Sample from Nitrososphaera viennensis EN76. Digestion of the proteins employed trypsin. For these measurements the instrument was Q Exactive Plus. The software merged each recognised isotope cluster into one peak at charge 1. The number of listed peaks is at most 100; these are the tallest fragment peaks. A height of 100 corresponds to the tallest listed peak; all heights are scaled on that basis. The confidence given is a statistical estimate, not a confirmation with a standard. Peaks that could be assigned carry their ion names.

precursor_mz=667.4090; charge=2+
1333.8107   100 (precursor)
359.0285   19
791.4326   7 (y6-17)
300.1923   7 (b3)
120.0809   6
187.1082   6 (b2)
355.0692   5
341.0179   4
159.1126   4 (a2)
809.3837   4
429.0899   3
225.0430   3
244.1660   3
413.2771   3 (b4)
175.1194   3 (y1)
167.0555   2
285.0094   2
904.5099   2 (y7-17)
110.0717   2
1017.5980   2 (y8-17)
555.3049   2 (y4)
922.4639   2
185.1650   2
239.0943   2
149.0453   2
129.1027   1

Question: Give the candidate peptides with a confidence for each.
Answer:
#1 SVILLPRPWPR (99%)

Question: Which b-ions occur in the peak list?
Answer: b2, b3 and b4.

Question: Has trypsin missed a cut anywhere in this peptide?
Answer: None were missed.